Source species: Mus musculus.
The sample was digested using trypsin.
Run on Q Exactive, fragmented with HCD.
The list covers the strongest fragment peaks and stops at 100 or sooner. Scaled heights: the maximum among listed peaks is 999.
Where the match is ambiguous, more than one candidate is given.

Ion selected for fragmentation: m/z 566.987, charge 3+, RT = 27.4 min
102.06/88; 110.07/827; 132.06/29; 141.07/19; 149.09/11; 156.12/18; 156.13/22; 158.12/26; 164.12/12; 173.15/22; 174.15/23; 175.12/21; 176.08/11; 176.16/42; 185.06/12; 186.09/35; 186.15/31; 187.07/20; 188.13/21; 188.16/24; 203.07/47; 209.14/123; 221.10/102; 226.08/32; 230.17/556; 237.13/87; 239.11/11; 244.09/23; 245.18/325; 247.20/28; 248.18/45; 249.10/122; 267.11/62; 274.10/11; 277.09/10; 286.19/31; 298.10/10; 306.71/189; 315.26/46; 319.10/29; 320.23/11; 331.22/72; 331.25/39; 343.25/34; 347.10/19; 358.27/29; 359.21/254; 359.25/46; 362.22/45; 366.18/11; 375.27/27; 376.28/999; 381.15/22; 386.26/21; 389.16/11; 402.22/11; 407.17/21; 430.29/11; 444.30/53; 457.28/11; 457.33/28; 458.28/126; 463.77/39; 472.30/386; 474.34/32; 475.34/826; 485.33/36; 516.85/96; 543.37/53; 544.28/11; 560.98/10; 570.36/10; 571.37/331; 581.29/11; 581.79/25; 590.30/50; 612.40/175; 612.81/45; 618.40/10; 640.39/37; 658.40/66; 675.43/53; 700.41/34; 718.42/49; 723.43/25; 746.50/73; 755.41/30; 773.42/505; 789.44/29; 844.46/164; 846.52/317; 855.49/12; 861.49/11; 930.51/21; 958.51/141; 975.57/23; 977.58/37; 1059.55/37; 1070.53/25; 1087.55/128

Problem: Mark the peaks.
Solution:
376.28 y1 +K[+229.1629]
475.34 y2 +V
612.40 y3 +H
306.71 y3^2
855.49 y5 +NQ[+0.9840]
463.77 y6^2 +A
359.21 b1 +[+229.1629]-E
472.30 b2 +L
571.37 b3 +V
658.40 b4 +S
773.42 b5 +D
844.46 b6 +A
958.51 b7 +N
1087.55 b8 +Q[+0.9840]
612.81 b9^2 +H
358.27 y1-H2O
359.25 y1-NH3
457.33 y2-H2O
723.43 y4-H2O
640.39 b4-H2O
755.41 b5-H2O
1070.53 b8-NH3
331.22 a1
444.30 a2
543.37 a3
930.51 a7
1059.55 a8
560.98 precursor-H2O^3
185.06 SD-H2O internal
186.09 AN internal
187.07 DA internal
203.07 SD internal
209.14 HV-CO internal
237.13 HV internal
239.11 Q[+0.9840]H-CO internal
244.09 NQ[+0.9840] internal
267.11 Q[+0.9840]H internal
274.10 SDA internal
366.18 Q[+0.9840]HV internal
381.15 NQ[+0.9840]H internal
102.06 Imm-E
110.07 Imm-H
230.17 whole tag

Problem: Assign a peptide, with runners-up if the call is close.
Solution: [+229.1629]-ELVSDANQ[+0.9840]HVK[+229.1629] 0.90; alternatively [+229.1629]-ELVSDAN[+0.9840]QHVK[+229.1629] 0.10

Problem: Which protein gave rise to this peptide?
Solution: Serine/threonine-protein phosphatase 2A 65 kDa regulatory subunit A alpha isoform (Ppp2r1a, Q76MZ3), residues 332 to 342.

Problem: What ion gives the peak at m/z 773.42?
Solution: The annotation at m/z 773.42 is b5, which stands for the first 5 residues (ELVSD), charge 1+.

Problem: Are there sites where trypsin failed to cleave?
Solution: Missed sites: 0.

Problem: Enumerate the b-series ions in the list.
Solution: b1, b2, b3, b4, b5, b6, b7, b8 and b9.